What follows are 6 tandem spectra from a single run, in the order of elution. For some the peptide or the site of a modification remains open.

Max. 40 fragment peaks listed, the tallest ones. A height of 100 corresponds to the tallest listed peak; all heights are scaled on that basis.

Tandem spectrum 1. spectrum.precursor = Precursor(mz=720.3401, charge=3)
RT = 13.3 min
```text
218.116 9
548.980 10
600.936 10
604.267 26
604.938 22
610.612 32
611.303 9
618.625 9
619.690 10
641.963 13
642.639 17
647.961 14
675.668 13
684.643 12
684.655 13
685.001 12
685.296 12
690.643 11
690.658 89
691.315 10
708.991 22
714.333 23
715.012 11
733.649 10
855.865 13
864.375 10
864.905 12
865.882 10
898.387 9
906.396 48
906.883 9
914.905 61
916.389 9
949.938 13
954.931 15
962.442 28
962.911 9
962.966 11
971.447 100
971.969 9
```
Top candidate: QSPPHSPPKGPEEDDETIQA
Certainty: 0.60
Annotation: 218.116 [y2], 611.303 [b12-H2O^2+], 714.333 [p-H2O^3+], 855.865 [b16-NH3^2+], 864.375 [b16^2+], 906.396 [b17-NH3^2+], 914.905 [b17^2+], 962.442 [b18-H2O^2+], 971.447 [b18^2+]

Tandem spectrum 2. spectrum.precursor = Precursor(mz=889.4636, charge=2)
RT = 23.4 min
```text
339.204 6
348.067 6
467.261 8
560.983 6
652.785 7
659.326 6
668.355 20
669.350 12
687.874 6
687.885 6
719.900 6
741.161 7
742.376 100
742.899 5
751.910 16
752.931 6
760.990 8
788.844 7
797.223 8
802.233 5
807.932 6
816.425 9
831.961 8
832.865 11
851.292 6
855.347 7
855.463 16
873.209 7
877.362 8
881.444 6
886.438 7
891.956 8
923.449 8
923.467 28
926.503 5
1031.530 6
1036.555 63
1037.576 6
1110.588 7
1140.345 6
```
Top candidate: SVRNPNPSALPQLQEQ
Certainty: 0.90
Mods: none
Calculated monoisotopic mass: 1776.9119 Da
Matched intensity: 61%
Bond coverage: 7 of 15
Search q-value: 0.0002
Taxon: Mus musculus
Residues whose order the peaks leave open: S1-N6, P7-S8, P11-L13
Annotation: 339.204 [int. LPQ], 467.261 [int. PQLQ], 668.355 [b6], 687.874 [b13^2+], 742.376 [y6], 742.899 [b14-H2O^2+], 751.910 [b14^2+], 816.425 [b15^2+], 855.463 [y7], 923.467 [b9], 926.503 [y8], 1036.555 [b10], 1110.588 [y10]

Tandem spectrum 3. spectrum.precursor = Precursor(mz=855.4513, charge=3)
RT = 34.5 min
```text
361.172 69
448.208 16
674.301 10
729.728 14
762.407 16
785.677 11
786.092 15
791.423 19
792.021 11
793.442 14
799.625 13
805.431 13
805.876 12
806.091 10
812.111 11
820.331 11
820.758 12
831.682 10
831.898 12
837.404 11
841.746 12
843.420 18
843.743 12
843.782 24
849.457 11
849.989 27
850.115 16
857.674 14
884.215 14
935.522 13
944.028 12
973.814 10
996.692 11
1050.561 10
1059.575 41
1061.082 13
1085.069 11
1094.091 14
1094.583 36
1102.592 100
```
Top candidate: QHLTPAERIQVAQLLSTTESPASS
Certainty: 0.60
Annotation: 361.172 [y4], 448.208 [y5], 793.442 [b14^2+], 849.457 [p-H2O^3+], 849.989 [b15^2+], 935.522 [b17-NH3^2+], 944.028 [b17^2+], 1050.561 [b19-NH3^2+], 1085.069 [y21-NH3^2+], 1094.091 [b20-NH3^2+], 1094.583 [b20-NH3^2+ isotope], 1102.592 [b20^2+]

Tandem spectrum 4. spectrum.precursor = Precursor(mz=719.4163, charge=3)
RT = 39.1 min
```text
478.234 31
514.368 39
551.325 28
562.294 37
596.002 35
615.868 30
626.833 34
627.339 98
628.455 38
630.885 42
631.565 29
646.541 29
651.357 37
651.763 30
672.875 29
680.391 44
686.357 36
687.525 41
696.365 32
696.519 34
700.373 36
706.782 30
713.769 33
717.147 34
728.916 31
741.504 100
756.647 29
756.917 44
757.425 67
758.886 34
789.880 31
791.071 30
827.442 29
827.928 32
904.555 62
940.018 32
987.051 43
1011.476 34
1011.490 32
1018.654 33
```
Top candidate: AIPRNNTEDKLYNLLLLR
Certainty: 0.90
Mods: none
Calculated monoisotopic mass: 2155.2113 Da
Matched intensity: 20%
Bond coverage: 5 of 17
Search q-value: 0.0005
Taxon: Mus musculus
Residues whose order the peaks leave open: A1-E8, K10-L11, N13-L14, L15-R18
Annotation: 514.368 [y4], 626.833 [b11^2+], 630.885 [y10^2+], 741.504 [y6], 904.555 [y7], 1011.490 [b9]

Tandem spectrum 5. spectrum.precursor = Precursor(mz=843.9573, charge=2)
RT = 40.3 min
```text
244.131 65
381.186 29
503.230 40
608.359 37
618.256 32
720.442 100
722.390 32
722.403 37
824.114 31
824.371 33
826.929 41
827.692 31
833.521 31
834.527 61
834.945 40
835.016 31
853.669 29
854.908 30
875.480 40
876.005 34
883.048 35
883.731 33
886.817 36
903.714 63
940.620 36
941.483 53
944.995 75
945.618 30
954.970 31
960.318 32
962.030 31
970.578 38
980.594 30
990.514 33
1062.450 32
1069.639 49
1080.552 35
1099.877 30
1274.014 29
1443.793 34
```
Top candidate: GTNVMDVHLLILHPQ
Certainty: 0.99
Mods: none
Calculated monoisotopic mass: 1685.8923 Da
Matched intensity: 33%
Bond coverage: 8 of 14
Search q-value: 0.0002
Taxon: Mus musculus
Residues whose order the peaks leave open: G1-M5, P14-Q15
Annotation: 244.131 [y2], 381.186 [y3], 503.230 [b5], 618.256 [b6], 720.442 [y6], 722.390 [b13^2+], 833.521 [y7], 834.945 [p-H2O^2+], 970.578 [y8], 1069.639 [y9], 1080.552 [b10], 1443.793 [b13]

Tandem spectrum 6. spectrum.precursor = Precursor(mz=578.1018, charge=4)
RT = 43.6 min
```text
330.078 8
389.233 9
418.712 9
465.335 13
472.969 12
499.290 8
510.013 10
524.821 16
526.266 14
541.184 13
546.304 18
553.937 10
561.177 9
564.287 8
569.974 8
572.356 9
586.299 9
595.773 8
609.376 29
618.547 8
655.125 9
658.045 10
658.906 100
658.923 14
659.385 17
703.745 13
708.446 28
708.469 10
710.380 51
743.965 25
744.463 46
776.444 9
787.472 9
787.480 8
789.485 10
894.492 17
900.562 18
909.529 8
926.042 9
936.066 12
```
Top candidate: ALKQPDGIAVVGIFLKIGREKG
Certainty: 0.90
Mods: none
Calculated monoisotopic mass: 2308.3631 Da
Matched intensity: 50%
Bond coverage: 9 of 21
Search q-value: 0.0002
Taxon: Mus musculus
Residues whose order the peaks leave open: A1-G7, G12-F14, G18-G22
Annotation: 546.304 [y5], 572.356 [y10-NH3^2+], 609.376 [y11^2+], 658.906 [y12^2+], 659.385 [y6], 708.446 [y13^2+], 710.380 [b7], 743.965 [y14^2+], 787.480 [y7], 894.492 [b9], 900.562 [y8], 926.042 [y18-H2O^2+]

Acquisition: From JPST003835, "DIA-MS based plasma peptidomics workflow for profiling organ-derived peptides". Sample source (organism): Mus musculus. The study builds a DIA-MS peptidomics workflow for mouse plasma, using organ-derived peptides to make empirical spectral libraries. Peptide extracts from plasma and eleven organs were acquired by DDA and DIA, used to build libraries, and then applied to plasma DIA data. Endogenous peptide extraction from mouse plasma (6 µL equivalent) and organs (400 µg equivalent); timsTOF HT LC-MS with DDA and DIA acquisition; some liver DDA runs compare precursor charge ranges 1-5 and 2-5. Experimental condition: material: liver; extract: endogenous peptide extract. The peptides were not produced by a protease digestion step. Tandem mass spectra were obtained on timsTOF HT.